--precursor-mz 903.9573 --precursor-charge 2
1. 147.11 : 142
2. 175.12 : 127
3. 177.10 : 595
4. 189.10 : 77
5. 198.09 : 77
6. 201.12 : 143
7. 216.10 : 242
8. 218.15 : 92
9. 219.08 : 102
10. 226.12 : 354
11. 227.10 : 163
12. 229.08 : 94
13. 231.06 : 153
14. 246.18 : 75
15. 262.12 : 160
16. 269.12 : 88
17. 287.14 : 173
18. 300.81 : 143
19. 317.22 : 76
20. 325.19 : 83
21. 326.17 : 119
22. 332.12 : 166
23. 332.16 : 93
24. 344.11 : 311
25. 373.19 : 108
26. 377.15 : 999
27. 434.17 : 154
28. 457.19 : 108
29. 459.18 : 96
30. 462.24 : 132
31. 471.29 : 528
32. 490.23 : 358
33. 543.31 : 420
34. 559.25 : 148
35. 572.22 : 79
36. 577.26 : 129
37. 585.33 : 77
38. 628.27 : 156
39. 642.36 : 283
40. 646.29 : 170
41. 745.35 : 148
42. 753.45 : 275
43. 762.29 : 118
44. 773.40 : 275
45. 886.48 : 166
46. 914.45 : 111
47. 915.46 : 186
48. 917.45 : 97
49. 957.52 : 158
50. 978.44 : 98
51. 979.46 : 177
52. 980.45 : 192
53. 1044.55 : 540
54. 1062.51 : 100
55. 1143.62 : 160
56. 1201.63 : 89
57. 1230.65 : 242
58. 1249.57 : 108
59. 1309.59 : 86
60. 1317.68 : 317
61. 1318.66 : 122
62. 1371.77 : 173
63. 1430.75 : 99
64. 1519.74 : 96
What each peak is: y1 +K (147.11) | y2 +V (246.18) | y4 +PQ (471.29) | y5 +N (585.33) | y6 +G (642.36) | y7 +M (773.40) | y8 +I (886.48) | y9 +A (957.52) | y10 +S (1044.55) | y11 +V (1143.62) | y12 +S (1230.65) | y13 +S (1317.68) | b2 +(cam)-FG (262.12) | b3 +D (377.15) | b4 +L (490.23) | b5 +S (577.26) | b5-H2O (559.25) | b6-H2O (646.29) | b7-H2O (745.35) | a1 (177.10) | a4 (462.24) | internal LS (201.12) | internal PQ (226.12) | internal GNP (269.12) | internal PQV (325.19)
Likeliest peptide: (cam)-FGDLSSVSAIMGNPQVK
Conf.: moderate
Also possible: none
Measured neutral mass: 1805.900 Da

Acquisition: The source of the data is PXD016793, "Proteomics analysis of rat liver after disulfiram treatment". Source organism: Rattus norvegicus. Conditions of this sample: strain: Sprague-Dawley; material: liver; treatment: disulfiram; dose: 100 mg/kg body weight; medium: standard diet; time: 12 weeks. Enzyme: trypsin. The mass spectrometer used was Q Exactive, with HCD as the fragmentation method.